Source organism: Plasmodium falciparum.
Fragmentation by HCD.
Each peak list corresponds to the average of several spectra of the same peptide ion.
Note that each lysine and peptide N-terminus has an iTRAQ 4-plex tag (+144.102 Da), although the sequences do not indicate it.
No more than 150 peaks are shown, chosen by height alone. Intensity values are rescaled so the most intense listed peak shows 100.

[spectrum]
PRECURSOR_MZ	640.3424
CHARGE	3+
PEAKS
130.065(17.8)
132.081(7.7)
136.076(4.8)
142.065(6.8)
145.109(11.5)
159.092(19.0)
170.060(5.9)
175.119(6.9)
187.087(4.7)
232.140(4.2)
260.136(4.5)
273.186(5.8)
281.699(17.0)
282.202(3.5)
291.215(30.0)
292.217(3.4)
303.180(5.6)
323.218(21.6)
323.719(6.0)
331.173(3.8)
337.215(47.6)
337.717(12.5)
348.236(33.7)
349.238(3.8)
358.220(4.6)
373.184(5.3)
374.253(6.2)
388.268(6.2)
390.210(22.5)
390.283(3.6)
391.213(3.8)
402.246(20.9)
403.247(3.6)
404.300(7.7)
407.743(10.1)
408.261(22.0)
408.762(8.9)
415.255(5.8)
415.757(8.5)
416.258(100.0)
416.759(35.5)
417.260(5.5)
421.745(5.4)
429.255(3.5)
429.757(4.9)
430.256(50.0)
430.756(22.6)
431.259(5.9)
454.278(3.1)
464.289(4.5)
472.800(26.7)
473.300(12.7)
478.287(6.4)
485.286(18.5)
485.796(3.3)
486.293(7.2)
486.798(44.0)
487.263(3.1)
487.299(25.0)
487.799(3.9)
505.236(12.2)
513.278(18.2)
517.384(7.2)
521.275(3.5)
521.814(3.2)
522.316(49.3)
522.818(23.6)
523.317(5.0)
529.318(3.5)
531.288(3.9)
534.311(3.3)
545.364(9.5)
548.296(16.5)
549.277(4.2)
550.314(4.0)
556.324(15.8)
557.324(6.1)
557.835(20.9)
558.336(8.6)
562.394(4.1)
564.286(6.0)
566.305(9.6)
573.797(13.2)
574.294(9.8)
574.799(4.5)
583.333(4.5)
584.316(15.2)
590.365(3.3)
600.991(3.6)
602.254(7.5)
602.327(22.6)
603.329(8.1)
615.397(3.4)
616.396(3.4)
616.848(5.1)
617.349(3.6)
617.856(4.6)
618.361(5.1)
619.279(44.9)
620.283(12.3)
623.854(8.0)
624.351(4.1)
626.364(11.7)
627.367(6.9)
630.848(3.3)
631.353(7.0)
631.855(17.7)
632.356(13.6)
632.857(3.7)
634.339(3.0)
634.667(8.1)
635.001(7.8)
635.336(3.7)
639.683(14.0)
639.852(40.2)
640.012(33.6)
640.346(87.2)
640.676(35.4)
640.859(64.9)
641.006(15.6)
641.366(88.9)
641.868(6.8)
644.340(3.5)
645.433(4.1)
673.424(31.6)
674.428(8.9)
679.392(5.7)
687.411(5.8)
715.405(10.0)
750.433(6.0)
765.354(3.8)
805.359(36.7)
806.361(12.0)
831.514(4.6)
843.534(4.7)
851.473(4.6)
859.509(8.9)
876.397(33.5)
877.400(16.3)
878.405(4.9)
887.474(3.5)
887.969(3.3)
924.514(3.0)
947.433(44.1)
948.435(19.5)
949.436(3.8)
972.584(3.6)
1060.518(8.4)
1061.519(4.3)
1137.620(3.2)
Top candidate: KQQWLAAWNDNTR
Assignment confidence: 99%
Mods: only the fixed ones; Molecular formula: C80[13C]6H131N25[15N]2O23; Calculated monoisotopic mass: 1918.0053 Da; Order not fixed by the main ion series: K1-Q2, N11-T12
Fragment ions: 175.119 y1, 390.210 y3, 505.236 y4, 619.279 y5, 805.359 y6, 876.397 y7, 947.433 y8, 1060.518 y9, 545.364 b2, 273.186 b2++, 673.424 b3, 337.215 b3++, 859.509 b4, 430.256 b4++, 972.584 b5, 486.798 b5++, 522.316 b6++, 557.835 b7++, 373.184 y3-NH3, 602.254 y5-NH3, 421.745 b4-NH3++, 478.287 b5-NH3++, 645.433 a3, 831.514 a4, 634.339 precursor-H2O+++, 634.667 precursor-NH3+++, 640.346 precursor+++, 159.092 immonium W, 145.109 cleaved tag, 337.717 b3++ iso1, 391.213 y3 iso1, 430.756 b4++ iso1, 431.259 b4++ iso2, 487.299 b5++ iso1, 487.799 b5++ iso2, 522.818 b6++ iso1, 523.317 b6++ iso2, 558.336 b7++ iso1, 620.283 y5 iso1, 635.001 precursor-NH3+++ iso1, 635.336 precursor-NH3+++ iso2, 640.676 precursor+++ iso1, 641.006 precursor+++ iso2, 674.428 b3 iso1, 806.361 y6 iso1, 877.400 y7 iso1, 878.405 y7 iso2, 948.435 y8 iso1, 949.436 y8 iso2, 1061.519 y9 iso1